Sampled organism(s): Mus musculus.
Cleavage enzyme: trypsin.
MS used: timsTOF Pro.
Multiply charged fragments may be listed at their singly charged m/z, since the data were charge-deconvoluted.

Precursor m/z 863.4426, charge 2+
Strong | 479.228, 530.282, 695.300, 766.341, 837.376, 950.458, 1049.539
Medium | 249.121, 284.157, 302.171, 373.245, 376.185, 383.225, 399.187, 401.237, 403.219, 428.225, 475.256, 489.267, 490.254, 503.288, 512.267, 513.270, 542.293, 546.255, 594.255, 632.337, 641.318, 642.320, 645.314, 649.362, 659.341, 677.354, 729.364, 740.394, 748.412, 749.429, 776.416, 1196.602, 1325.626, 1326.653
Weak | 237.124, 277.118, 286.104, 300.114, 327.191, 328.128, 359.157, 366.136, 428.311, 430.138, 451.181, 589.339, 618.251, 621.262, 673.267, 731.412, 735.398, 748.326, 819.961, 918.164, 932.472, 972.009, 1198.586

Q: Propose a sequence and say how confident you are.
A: STLVEFVIAATDC[Carbamidomethyl]TAK (99%)

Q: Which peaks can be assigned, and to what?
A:
ion	m/z
y8	837.38
y9	950.46
y7	766.34
y10	1049.54
b5	530.28
y4	479.23
y6	695.30
y11	1196.60
b3-H2O	284.16
y5	594.26
b3	302.17
VEF internal	376.19
b6	677.35
b6-H2O	659.34
b4	401.24
EF-CO internal	249.12
b4-H2O	383.23
VEFV internal	475.26
a4	373.25
b7	776.42
LVEF internal	489.27
b5-H2O	512.27
y12	1325.63
EF internal	277.12
AATD internal	359.16
y7-H2O	748.33

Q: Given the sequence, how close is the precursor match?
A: Error in ppm: +3.0 (calculated m/z 863.4400).

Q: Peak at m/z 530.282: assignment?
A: The ion b5 accounts for m/z 530.282: the first 5 residues (STLVE), charge 1+.